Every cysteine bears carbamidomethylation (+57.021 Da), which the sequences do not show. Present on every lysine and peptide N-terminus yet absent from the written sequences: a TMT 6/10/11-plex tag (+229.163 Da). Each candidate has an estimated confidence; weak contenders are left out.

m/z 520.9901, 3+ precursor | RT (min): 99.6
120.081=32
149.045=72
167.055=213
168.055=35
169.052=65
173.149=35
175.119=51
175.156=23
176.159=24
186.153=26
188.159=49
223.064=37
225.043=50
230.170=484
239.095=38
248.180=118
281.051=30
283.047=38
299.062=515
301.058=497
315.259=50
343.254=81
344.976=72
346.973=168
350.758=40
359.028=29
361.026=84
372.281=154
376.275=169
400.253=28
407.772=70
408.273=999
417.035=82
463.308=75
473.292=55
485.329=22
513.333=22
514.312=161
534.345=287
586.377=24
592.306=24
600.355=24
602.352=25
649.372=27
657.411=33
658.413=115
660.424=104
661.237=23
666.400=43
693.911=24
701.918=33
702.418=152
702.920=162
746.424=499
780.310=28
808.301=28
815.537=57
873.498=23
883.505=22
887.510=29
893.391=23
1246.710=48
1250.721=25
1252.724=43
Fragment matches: 376.275 -> y1, 463.308 -> y2, 534.345 -> y3, 649.372 -> y4, 746.424 -> y5, 343.254 -> b1, 350.758 -> b2++, 815.537 -> b3, 408.273 -> b3++, 514.312 -> b5++, 315.259 -> a1, 230.170 -> tag ion
Peptide call: IKDPDASK
P(correct): 0.99
Modified residues: only the fixed ones
Chemical formula: C61[13C]12H124N13[15N]3O20
Calculated monoisotopic mass: 1559.9491 Da
Error: -0.4 ppm
Intensity explained: 44%
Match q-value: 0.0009
Protein match: Calreticulin (CALR, P27797)
Protein positions: 208-215
Organism: Homo sapiens
Neutral mass: 1559.948 Da

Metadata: Sample origin: Homo sapiens. Protease for the digest: trypsin. The measurements used Q Exactive as the mass spectrometer and HCD for fragmentation.